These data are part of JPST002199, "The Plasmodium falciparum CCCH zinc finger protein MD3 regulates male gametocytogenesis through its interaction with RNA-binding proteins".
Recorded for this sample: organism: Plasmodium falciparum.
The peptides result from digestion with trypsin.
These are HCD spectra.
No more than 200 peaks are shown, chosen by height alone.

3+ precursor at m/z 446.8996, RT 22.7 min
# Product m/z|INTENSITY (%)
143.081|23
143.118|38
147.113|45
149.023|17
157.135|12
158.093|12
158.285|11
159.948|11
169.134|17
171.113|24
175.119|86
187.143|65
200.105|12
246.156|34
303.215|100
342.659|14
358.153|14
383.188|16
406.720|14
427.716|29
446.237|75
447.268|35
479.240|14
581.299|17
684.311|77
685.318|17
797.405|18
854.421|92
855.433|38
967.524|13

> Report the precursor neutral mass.
With 1.00728 as the proton mass, (m/z − 1.00728) × 3 = 1337.677 Da.

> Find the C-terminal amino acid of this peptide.
R = arginine.

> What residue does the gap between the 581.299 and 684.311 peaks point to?
The separation is 103.012, consistent with cysteine (C) at residue mass 103.009.

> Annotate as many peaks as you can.
mz,ion
175.12,y1 +R
303.22,y2 +K
581.30,y4 +YD
684.31,y5 +C
342.66,y5²⁺
797.41,y6 +I
854.42,y7 +G
427.72,y7²⁺
143.08,b2 +AA
158.09,y1-NH3
143.12,internal IG-CO
171.11,internal IG
200.11,internal AQ
685.32,y5 13C

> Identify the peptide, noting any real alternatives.
AAQTIGICYDKR
How sure: very high

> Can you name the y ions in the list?
y1, y2, y4, y5, y6 and y7.

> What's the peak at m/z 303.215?
The signal at m/z 303.215 corresponds to y2, namely the last 2 residues (KR), charge 1+.

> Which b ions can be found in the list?
b2.